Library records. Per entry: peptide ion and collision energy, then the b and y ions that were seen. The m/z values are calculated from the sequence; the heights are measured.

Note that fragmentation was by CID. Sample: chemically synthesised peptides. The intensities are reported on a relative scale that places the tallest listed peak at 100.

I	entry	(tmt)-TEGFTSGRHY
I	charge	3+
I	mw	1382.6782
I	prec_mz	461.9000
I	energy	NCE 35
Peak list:
765.398; 8 (b5)
720.342; 18 (y6)
664.350; 44 (b4)
619.295; 50 (y5)
601.809; 100 (b9^2)
533.280; 18 (b8^2)
532.263; 27 (y4)
517.282; 44 (b3)
475.241; 2 (y3)
434.209; 9 (y7^2)
360.675; 41 (y6^2)
331.218; 4 (b1)
319.140; 5 (y2)
310.151; 18 (y5^2)
266.635; 3 (y4^2)
238.124; 1 (y3^2)
182.081; 16 (y1)

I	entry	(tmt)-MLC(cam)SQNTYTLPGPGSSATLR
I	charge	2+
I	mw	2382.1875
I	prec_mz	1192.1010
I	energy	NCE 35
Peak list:
1909.907; 5 (y18)
1749.850; 5 (b14)
1595.776; 3 (b12)
1538.754; 1 (b11)
1534.786; 5 (y15)
1441.702; 26 (b10)
1420.743; 5 (y14)
1328.618; 20 (b9)
1319.695; 8 (y13)
1227.570; 11 (b8)
1156.632; 18 (y12)
1064.507; 10 (b7)
1055.584; 15 (y11)
963.459; 10 (b6)
942.500; 100 (y10)
875.442; 4 (y17^2)
849.416; 6 (b5)
845.448; 6 (y9)
831.926; 1 (y16^2)
788.426; 8 (y8)
767.897; 1 (y15^2)
721.357; 3 (b4)
634.325; 5 (b3)
474.295; 3 (b2)
361.211; 3 (b1)

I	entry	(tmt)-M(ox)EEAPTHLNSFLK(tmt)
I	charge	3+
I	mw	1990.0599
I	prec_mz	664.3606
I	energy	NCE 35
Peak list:
1041.487; 2 (b7)
950.587; 9 (y6)
904.428; 8 (b6)
837.503; 29 (y5)
808.403; 9 (b12^2)
751.861; 4 (b11^2)
743.417; 15 (y11^2)
723.460; 13 (y4)
706.328; 6 (b4)
678.896; 11 (y10^2)
643.377; 100 (y9^2)
636.428; 15 (y3)
635.291; 25 (b3)
577.789; 21 (b8^2)
544.327; 6 (y7^2)
521.247; 20 (b7^2)
506.248; 1 (b2)
489.360; 23 (y2)
475.797; 3 (y6^2)
377.206; 2 (b1)
376.276; 10 (y1)

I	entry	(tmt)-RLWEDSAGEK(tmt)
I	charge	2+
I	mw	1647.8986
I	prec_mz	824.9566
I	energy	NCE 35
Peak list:
1273.637; 14 (b9)
1263.642; 10 (y9)
1150.558; 6 (y8)
1144.595; 3 (b8)
1087.573; 3 (b7)
1016.536; 2 (b6)
964.478; 2 (y7)
929.504; 96 (b5)
835.436; 11 (y6)
814.477; 10 (b4)
720.409; 100 (y5)
685.435; 3 (b3)
637.322; 3 (b9^2)
633.377; 5 (y4)
572.801; 1 (b8^2)
562.340; 7 (y3)
505.318; 2 (y2)
499.355; 2 (b2)
482.743; 1 (y7^2)
386.271; 5 (b1)
376.276; 17 (y1)

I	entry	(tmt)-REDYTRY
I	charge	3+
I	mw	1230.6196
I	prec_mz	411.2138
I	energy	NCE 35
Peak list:
717.320; 1 (y5)
602.293; 29 (y4)
525.780; 3 (b6^2)
447.730; 2 (b5^2)
439.230; 9 (y3)
397.206; 5 (b4^2)
386.271; 2 (b1)
359.164; 1 (y5^2)
338.182; 3 (y2)
315.674; 100 (b3^2)
258.161; 4 (b2^2)
193.639; 2 (b1^2)
182.081; 3 (y1)